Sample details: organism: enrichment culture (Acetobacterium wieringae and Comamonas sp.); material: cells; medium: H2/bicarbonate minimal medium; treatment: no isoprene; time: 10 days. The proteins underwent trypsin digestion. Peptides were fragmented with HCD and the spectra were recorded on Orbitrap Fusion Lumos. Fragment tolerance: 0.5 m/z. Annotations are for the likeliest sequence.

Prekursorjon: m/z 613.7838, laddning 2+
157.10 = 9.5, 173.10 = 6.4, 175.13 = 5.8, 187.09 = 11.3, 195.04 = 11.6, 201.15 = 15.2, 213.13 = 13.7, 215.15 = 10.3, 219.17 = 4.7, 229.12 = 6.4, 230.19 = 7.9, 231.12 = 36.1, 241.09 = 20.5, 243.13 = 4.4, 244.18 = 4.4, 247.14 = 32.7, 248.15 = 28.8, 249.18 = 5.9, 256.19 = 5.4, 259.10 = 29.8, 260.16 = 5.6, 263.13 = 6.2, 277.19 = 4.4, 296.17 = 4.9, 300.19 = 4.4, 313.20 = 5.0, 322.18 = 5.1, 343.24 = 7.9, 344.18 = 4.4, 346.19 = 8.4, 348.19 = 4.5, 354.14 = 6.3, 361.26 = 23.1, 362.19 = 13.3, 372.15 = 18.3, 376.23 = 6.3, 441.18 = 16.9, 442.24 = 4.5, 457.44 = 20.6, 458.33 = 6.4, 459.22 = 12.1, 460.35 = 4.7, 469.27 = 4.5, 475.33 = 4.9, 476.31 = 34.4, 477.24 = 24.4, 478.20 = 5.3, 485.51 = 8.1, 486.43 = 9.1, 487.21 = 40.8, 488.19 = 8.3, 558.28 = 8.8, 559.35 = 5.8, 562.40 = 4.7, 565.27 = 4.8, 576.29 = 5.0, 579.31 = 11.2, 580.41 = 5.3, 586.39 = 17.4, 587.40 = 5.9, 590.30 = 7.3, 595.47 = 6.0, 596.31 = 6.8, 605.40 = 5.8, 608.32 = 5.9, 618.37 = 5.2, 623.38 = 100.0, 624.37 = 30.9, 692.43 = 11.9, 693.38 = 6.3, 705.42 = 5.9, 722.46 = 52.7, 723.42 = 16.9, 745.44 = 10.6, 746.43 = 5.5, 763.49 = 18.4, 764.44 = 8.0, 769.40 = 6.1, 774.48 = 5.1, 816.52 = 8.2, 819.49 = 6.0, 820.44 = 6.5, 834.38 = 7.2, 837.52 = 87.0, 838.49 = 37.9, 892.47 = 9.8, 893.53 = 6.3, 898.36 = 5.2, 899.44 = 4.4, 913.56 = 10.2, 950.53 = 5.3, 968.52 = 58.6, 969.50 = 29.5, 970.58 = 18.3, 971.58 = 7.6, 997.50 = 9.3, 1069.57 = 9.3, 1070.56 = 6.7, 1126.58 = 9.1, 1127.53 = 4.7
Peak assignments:
248.15  y2+
361.26  y3+
476.31  y4+
623.38  y5+
722.46  y6+
837.52  y7+
968.52  y8+
259.10  b2+
230.19  y2-H2O+
343.24  y3-H2O+
459.22  y4-NH3+
705.42  y6-NH3+
819.49  y7-H2O+
820.44  y7-NH3+
950.53  y8-H2O+
241.09  b2-H2O+
372.15  b3-H2O+
487.21  b4-H2O+
231.12  a2+
576.29  a5+
460.35  y4-NH3+ 13C
488.19  b4-H2O+ 13C
624.37  y5+ 13C
723.42  y6+ 13C
838.49  y7+ 13C
969.50  y8+ 13C
Plausible peptides:
1. EEMDVFDLTK (prob. 0.99)
Theoretical neutral mass: 1225.5537 Da | Matched intensity: 54% | Bond coverage: 7 of 9 | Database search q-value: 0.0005 | Observed mass: 1225.553 Da | Order not shown by the fragments: T9-K10